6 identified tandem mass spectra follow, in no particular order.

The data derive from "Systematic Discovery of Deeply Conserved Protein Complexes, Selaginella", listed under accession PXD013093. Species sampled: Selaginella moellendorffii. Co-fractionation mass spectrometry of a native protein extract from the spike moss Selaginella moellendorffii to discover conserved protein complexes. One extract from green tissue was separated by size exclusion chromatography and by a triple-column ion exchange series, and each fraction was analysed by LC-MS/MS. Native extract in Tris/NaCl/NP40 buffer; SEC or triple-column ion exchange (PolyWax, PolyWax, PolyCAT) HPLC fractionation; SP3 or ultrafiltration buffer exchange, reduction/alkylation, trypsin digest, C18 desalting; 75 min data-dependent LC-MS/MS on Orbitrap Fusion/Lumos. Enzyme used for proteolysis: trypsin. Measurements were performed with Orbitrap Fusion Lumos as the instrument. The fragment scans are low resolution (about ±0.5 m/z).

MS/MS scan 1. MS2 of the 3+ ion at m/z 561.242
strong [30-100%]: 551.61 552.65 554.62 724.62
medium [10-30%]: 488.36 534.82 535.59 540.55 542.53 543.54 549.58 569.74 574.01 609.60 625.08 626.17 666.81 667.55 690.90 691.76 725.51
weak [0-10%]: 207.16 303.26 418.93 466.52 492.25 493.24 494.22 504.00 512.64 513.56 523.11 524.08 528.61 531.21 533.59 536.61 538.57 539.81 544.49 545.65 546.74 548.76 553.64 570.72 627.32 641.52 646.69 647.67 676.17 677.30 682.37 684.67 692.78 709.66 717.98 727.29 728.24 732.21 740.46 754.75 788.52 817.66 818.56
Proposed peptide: SFDDAYM(+15.99)RPM(+15.99)FGGR
Confidence: confident, 99%
Alternatives: none found
Modifications: oxidation on M7 and oxidation on M10 | Bonds covered: 7 of 13 | Measured neutral mass: 1680.704 Da
Marked peaks: 207.16 is a2, 418.93 is y7(2+), 492.25 is y8(2+), 574.01 is y9(2+), 609.60 is y10(2+), 666.81 is y11(2+), 724.62 is y12(2+), 754.75 is b13(2+)

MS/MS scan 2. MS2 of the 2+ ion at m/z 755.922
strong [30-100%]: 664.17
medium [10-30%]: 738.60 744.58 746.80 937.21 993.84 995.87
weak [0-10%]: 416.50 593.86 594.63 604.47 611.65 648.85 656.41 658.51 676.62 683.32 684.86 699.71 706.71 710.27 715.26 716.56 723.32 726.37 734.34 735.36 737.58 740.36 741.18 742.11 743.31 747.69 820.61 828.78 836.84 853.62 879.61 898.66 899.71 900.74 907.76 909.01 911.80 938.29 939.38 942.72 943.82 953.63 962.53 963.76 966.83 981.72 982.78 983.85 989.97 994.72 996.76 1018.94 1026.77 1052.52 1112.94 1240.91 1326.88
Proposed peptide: AAQQGLNGILELAGR
Confidence: confident, 99%
Alternatives: none found
Modifications: none | Bonds covered: 7 of 14 | Species: Selaginella moellendorffii | Measured neutral mass: 1509.829 Da
Marked peaks: 416.50 is y4, 658.51 is y6, 746.80 is p-H2O(2+), 828.78 is y8, 853.62 is b9, 942.72 is y9, 943.82 is y9 M+1, 966.83 is b10, 1112.94 is y11, 1240.91 is y12

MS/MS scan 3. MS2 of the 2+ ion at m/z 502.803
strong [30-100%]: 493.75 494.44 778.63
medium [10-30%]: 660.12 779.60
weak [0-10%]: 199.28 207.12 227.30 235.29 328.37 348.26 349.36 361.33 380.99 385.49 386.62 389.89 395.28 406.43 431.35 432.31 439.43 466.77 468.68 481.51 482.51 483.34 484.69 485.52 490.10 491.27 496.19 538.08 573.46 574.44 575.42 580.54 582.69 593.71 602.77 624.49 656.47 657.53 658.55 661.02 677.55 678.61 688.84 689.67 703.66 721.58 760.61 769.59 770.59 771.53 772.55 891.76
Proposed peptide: ILTGTVATTK
Confidence: probable, 90%
Alternatives: none found
Modifications: none | Bonds covered: 4 of 9 | Species: Selaginella moellendorffii | Measured neutral mass: 1003.591 Da
Marked peaks: 199.28 is a2, 227.30 is b2, 385.49 is b4, 389.89 is y8(2+), 493.75 is p-H2O(2+), 656.47 is b7, 657.53 is b7 M+1, 677.55 is y7, 678.61 is y7 M+1, 760.61 is y8-H2O, 778.63 is y8, 779.60 is y8 M+1

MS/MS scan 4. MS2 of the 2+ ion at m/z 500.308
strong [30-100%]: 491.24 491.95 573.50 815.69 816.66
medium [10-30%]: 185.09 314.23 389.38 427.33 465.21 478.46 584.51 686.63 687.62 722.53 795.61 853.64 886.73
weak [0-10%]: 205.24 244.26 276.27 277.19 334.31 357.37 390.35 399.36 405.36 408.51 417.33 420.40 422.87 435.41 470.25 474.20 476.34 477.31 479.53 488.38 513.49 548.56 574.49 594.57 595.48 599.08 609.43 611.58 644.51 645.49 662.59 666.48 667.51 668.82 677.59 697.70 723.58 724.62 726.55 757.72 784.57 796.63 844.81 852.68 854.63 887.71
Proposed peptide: LAELALLEK
Confidence: confident, 99%
Alternatives: none found
Modifications: none | Bonds covered: 7 of 8 | Measured neutral mass: 998.601 Da
Marked peaks: 185.09 is b2, 276.27 is y2, 314.23 is b3, 389.38 is y3, 390.35 is y3 M+1, 427.33 is b4, 491.24 is p-H2O(2+), 573.50 is y5, 574.49 is y5 M+1, 611.58 is b6, 686.63 is y6, 687.62 is y6 M+1, 724.62 is b7, 815.69 is y7, 816.66 is y7 M+1, 853.64 is b8, 854.63 is b8 M+1, 886.73 is y8, 887.71 is y8 M+1

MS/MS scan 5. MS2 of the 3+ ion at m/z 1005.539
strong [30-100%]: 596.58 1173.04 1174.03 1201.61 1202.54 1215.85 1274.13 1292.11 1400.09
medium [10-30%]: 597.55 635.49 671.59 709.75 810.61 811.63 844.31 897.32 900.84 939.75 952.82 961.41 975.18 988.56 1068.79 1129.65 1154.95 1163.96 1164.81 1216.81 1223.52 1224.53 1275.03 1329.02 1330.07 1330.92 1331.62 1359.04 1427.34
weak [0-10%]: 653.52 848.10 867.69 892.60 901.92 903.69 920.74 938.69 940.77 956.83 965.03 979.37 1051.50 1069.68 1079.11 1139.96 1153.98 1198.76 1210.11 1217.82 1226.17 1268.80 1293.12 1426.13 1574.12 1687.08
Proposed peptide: ELLITTPGLGSYISGAILFEETLYQSAK
Confidence: confident, 99%
Alternatives: none found
Modifications: none | Bonds covered: 14 of 27 | Species: Selaginella moellendorffii | Measured neutral mass: 3013.595 Da
Marked peaks: 596.58 is y5, 597.55 is y5 M+1, 653.52 is b6-H2O, 671.59 is b6, 709.75 is y6, 810.61 is y7, 811.63 is y7 M+1, 844.31 is b17(2+), 900.84 is b18(2+), 920.74 is b9-H2O, 938.69 is b9, 939.75 is y8, 940.77 is y8 M+1, 1068.79 is y9, 1069.68 is y9 M+1, 1153.98 is b22(2+), 1163.96 is y22-H2O(2+), 1173.04 is y22(2+), 1198.76 is y10-NH3, 1201.61 is b23-H2O(2+), 1215.85 is y10, 1216.81 is y10 M+1, 1223.52 is y23(2+), 1274.13 is y24(2+), 1292.11 is b24(2+), 1329.02 is y11, 1330.07 is y11 M+1, 1359.04 is b13, 1426.13 is b27-H2O(2+), 1574.12 is b16, 1687.08 is b17

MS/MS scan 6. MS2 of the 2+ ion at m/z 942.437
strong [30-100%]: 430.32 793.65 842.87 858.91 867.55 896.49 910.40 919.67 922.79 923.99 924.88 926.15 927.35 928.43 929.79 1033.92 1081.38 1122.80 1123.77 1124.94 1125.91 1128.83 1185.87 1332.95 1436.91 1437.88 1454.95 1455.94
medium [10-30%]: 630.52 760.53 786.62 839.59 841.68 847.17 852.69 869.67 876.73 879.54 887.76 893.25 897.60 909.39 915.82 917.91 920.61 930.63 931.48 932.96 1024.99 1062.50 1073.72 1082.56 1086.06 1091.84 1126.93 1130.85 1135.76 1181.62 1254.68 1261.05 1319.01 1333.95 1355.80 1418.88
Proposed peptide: DATTYFGGMFYTVPTGR
Confidence: probable, 90%
Alternatives: none found
Modifications: none | Bonds covered: 7 of 16 | Measured neutral mass: 1882.859 Da
Marked peaks: 430.32 is y4, 630.52 is y6, 793.65 is y7, 1073.72 is b10-H2O, 1091.84 is b10, 1128.83 is y10, 1185.87 is y11, 1254.68 is b11, 1332.95 is y12, 1333.95 is y12 M+1, 1355.80 is b12, 1436.91 is b13-H2O, 1437.88 is b13-H2O M+1, 1454.95 is b13, 1455.94 is b13 M+1